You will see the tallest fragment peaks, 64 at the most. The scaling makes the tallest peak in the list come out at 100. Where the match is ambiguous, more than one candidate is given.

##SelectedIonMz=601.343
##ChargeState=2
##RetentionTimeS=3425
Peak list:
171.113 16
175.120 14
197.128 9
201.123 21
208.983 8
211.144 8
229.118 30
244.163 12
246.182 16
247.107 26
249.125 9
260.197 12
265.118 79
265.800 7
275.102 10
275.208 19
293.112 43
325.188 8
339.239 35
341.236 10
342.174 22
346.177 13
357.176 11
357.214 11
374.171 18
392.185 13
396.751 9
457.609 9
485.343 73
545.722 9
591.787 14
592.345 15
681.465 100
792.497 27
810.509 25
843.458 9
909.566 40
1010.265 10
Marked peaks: y6 681.465; a2 265.118; y4 485.343; b2 293.112; y8 909.566; int. PIK 339.239; int. VE 229.118; y7-H2O 792.497; y7 810.509; int. VE-CO 201.123; y2 275.208; b3-H2O 374.171; p-H2O++ 592.345; b3 392.185; b2-H2O 275.102; y6++ 341.236; int. PV 197.128; y7-H2O++ 396.751; int. PI 211.144
Interpretation: EYVEPVPIKK (very strong, 99%)
Modified residues: none | Explained intensity: 71% | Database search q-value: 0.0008 | Protein's organism: Aquifex aeolicus | Order not shown by the fragments: E1-Y2, P5-V6, P7-I8

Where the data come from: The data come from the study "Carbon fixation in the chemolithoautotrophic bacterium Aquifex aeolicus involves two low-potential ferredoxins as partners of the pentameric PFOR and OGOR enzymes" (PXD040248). This sample is of Aquifex aeolicus origin. Experimental condition: strain: VF5; material: cells; medium: SME mineral medium with thiosulfate under H2/CO2; time: late exponential phase; extract: total protein extract (5% SDS), S-Trap digestion. Enzyme: trypsin. How were the spectra acquired? On Q Exactive, using HCD.